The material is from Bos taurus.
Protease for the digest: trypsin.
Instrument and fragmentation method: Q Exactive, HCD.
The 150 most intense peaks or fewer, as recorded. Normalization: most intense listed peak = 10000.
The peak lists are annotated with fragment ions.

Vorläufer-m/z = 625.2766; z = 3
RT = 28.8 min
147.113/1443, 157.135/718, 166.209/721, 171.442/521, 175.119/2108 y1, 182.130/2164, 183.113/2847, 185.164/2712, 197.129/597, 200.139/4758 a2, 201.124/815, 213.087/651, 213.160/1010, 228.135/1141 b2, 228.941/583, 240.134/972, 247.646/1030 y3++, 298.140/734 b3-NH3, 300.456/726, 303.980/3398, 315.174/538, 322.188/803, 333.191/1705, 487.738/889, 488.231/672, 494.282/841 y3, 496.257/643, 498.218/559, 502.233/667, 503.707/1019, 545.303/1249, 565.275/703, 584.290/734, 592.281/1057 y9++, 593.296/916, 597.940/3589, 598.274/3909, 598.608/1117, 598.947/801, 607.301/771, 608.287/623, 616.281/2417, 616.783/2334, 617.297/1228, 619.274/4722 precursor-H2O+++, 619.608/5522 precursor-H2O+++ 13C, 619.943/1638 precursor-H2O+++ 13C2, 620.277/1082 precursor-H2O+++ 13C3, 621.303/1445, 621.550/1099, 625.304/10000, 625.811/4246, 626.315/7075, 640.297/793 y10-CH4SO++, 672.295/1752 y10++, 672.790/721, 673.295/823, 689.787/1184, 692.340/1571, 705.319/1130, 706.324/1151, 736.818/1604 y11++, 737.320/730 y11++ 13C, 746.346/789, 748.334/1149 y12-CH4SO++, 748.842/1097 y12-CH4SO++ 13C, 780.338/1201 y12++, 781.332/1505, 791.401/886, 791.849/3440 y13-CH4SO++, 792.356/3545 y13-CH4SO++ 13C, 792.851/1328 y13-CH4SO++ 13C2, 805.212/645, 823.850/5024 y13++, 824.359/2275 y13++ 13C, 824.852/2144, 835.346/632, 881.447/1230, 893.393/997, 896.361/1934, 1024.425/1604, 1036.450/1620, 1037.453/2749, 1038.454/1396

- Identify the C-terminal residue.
  Arginine (R).

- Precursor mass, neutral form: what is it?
  First m/z − 1.00728, then × 3: 1872.808 Da.

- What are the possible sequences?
  QVSSEC[Carbamidomethyl]QGEM[Oxidation]LDYRR
Est. probability: 99%
Other candidates: none found